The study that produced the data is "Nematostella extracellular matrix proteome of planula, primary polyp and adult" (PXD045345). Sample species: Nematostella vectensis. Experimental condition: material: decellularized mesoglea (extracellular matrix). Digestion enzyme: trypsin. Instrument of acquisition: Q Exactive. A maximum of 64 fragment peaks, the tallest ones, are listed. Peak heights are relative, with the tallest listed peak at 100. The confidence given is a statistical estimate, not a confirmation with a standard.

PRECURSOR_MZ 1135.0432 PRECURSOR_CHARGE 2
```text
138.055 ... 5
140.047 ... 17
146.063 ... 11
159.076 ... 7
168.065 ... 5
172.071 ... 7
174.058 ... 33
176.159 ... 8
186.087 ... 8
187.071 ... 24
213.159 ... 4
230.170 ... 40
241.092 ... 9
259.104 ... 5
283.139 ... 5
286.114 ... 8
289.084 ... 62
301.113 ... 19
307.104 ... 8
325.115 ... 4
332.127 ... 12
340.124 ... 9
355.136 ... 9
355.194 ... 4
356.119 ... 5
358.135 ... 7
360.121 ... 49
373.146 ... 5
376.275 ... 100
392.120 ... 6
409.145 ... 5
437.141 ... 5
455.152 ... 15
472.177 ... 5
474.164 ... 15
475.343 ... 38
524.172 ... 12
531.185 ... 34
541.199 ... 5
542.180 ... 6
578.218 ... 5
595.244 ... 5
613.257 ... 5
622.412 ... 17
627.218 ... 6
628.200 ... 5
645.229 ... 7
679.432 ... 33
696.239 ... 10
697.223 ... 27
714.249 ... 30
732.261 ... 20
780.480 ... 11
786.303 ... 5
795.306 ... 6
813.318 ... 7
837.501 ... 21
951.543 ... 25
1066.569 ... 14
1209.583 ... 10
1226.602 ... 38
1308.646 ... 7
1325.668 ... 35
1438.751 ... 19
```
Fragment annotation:
- 376.275: y1 +K(tmt)
- 475.343: y2 +V
- 622.412: y3 +F
- 679.432: y4 +G
- 780.480: y5 +T
- 837.501: y6 +G
- 951.543: y7 +N
- 1066.569: y8 +D
- 1226.602: y9 +C(cam)
- 1325.668: y10 +V
- 1438.751: y11 +I
- 174.058: b1 +(ac)-M
- 289.084: b2 +D
- 360.121: b3 +A
- 474.164: b4 +N
- 531.185: b5 +G
- 645.229: b6 +N
- 732.261: b7 +S
- 1209.583: y9-NH3
- 1308.646: y10-NH3
- 627.218: b6-H2O
- 628.200: b6-NH3
- 714.249: b7-H2O
- 813.318: b8-H2O
- 146.063: a1
- 332.127: a3
- 159.076: GT internal
- 172.071: NG internal
- 186.087: AN internal
- 187.071: DA internal
- 213.159: VI internal
- 241.092: GNS-H2O internal
- 259.104: GNS internal
- 286.114: NGN internal
- 301.113: DAN internal
- 358.135: DANG internal
- 373.146: NGNS internal
- 230.170: cleaved tag
Suggested sequence: (ac)-MDANGNSVIVC(cam)DNGTGFVK(tmt)
Confidence: 99%
Modifications: acetylation on the N-terminus, carbamidomethylation on C11 and a TMT 6/10/11-plex tag on K19
Molecular formula: C92[13C]4H154N25[15N]O33S2
Theoretical neutral mass: 2268.0718 Da
Precursor error: +0.0 ppm
Intensity explained: 80%
Bond coverage: 18 of 18
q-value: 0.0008
Protein: Uncharacterized protein (NEMVEDRAFT_v1g186733, A7S7W1)
Location: 1-19
Neutral mass: 2268.072 Da
Residues the ladder does not order: none